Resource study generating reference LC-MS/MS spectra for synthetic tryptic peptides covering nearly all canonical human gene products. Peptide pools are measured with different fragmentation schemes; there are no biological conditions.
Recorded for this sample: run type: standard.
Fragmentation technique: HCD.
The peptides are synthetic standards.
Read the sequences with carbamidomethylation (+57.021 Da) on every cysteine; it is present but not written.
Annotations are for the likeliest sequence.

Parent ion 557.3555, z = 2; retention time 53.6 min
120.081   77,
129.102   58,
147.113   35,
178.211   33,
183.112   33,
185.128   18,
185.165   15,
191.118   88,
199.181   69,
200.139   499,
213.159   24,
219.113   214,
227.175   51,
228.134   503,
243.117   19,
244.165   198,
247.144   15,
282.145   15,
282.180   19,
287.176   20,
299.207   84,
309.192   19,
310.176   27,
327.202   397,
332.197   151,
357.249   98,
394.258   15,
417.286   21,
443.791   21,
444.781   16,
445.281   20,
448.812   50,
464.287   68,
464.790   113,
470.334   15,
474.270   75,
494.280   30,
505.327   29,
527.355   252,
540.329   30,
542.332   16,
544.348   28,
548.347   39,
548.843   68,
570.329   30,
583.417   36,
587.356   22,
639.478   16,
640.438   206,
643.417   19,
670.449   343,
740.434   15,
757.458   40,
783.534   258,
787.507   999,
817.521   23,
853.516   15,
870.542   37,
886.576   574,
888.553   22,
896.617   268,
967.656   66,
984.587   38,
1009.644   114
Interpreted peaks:
- y1 +K, 147.113
- y2 +P, 244.165
- y3 +L, 357.249
- y4 +I, 470.334
- y5 +G, 527.355
- y6 +L, 640.438
- y7 +F, 787.507
- y7^2+, 394.258
- y8 +V, 886.576
- y8^2+, 443.791
- b2 +NL, 228.134
- b3 +V, 327.202
- b4 +F, 474.270
- b5 +L, 587.356
- b7 +GI, 757.458
- b8 +L, 870.542
- y1-18, 129.102
- b3-18, 309.192
- b3-17, 310.176
- b5-17, 570.329
- b7-17, 740.434
- b8-17, 853.516
- a2, 200.139
- a3, 299.207
- precursor-18^2+, 548.347
- precursor-17^2+, 548.843
- int. LV-28, 185.165
- int. IL-28, 199.181
- int. LV, 213.159
- int. IL, 227.175
- int. VF, 247.144
- Imm-F, 120.081
Shortlist:
1. NLVFLGILPK 99%
Molecular formula: C55H92N12O12
Calculated monoisotopic mass: 1112.6958 Da
Intensity explained: 67%
Bond coverage: 8 of 9
Observed mass: 1112.696 Da
Stretches of unproven order: N1-L2